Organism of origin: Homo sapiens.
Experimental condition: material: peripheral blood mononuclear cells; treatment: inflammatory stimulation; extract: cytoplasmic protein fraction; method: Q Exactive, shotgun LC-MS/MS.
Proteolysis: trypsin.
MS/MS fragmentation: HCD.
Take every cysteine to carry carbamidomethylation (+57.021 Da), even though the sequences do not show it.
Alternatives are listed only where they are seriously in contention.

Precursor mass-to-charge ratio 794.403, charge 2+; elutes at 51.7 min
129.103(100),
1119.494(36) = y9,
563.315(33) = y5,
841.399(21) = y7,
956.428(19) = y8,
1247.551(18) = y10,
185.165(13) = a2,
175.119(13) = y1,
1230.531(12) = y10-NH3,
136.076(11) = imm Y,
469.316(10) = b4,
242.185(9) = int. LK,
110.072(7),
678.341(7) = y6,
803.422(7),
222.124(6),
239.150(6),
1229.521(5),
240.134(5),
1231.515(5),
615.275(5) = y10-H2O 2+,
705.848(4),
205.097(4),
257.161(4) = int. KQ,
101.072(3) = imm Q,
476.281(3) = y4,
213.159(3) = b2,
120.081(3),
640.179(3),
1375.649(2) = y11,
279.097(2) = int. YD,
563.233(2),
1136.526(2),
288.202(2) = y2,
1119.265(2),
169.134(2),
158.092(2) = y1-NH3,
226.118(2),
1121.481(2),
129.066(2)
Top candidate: VLKQYDYDSSTIR - very strong
Elemental formula: C70H110N18O24; Calculated monoisotopic mass: 1586.7940 Da; Intensity explained: 57%; Cleavages seen: 10 of 12; Protein: Protein Niban 1 (NIBAN1, Q9BZQ8); Protein positions: 480-492; Taxon: Homo sapiens; Residues the ladder does not order: V1-L2, S10-T11